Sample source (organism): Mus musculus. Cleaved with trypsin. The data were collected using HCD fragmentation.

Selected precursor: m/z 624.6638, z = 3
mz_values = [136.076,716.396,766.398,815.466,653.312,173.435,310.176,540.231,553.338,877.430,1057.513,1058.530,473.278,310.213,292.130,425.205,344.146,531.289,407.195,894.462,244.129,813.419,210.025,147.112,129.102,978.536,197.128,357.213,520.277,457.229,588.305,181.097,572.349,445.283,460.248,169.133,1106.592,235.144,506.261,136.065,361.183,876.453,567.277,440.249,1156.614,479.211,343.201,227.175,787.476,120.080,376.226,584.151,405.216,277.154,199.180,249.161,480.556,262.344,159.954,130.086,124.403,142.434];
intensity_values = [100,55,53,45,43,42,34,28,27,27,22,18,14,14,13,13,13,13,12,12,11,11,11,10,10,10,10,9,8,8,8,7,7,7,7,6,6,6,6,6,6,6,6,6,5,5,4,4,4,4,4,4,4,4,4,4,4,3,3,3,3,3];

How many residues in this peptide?
Number of residues: 15.

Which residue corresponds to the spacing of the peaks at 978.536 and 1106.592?
Subtraction gives 128.056, which matches the residue mass of glutamine (Q) (128.059).

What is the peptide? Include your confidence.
{"KDPVLYVYQLLDDYK": "confident, 99%"}

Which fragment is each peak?
* 129.102 = y1-H2O
* 130.086 = y1-NH3
* 136.076 = imm Y
* 147.112 = y1
* 169.133 = int. PV-CO
* 197.128 = int. PV
* 199.180 = int. LL-CO
* 227.175 = int. LL
* 244.129 = b2
* 249.161 = int. LY-CO
* 277.154 = int. LY
* 292.130 = int. YQ
* 310.176 = y2
* 310.213 = int. PVL
* 344.146 = int. LDD
* 376.226 = int. VLY
* 405.216 = int. YQL
* 407.195 = y3-H2O
* 425.205 = y3
* 440.249 = b4
* 457.229 = int. LLDD
* 473.278 = int. PVLY
* 540.231 = y4
* 553.338 = b5
* 572.349 = int. PVLYV
* 653.312 = y5
* 716.396 = b6
* 766.398 = y6
* 787.476 = a7
* 815.466 = b7
* 876.453 = y7-H2O
* 877.430 = y7-NH3
* 894.462 = y7
* 978.536 = b8
* 1057.513 = y8
* 1106.592 = b9

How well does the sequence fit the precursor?
Computed m/z 624.6645, giving -1.1 ppm error.

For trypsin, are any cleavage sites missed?
After K1; 1 in total.

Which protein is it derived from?
Predicted gene, 20816 (Gm20816, Q5FWD4), residues 139 to 153; number of other genes with the same peptide: 25.